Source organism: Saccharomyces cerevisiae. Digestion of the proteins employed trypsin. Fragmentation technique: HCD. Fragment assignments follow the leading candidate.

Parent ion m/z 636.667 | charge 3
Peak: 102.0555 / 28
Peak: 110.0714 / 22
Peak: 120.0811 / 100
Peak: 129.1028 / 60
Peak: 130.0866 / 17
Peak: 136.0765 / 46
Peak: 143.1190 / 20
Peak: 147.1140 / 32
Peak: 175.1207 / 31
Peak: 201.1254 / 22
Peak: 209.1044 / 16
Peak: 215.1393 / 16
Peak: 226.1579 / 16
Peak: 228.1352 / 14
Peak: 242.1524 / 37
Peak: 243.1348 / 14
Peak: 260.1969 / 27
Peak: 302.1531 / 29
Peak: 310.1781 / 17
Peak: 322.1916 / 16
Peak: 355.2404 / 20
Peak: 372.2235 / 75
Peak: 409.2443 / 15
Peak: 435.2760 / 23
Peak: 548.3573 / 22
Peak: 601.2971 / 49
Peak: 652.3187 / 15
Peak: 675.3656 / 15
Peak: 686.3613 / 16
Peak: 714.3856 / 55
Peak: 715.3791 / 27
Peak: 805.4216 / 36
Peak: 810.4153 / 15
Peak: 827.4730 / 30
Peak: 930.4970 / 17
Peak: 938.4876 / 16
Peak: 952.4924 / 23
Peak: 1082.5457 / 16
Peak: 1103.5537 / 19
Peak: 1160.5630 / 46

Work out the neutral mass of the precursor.
1906.979 Da = 3 × (m/z − 1.00728).

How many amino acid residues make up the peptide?
It contains 16 residues.

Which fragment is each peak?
{"120.08": "imm. F", "372.22": "y3", "129.10": "y1-H2O", "714.39": "y6", "601.30": "y5", "805.42": "b7", "147.11": "y1", "827.47": "y7", "102.06": "imm. E", "952.49": "b8", "201.13": "int. IS", "1103.55": "y9", "130.09": "y1-NH3", "938.49": "y8-H2O", "215.14": "int. EI-CO", "652.32": "y11++", "228.14": "int. LN", "243.13": "int. EI"}

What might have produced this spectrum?
  FKEISEAFEILNDPQK (confidence 99%)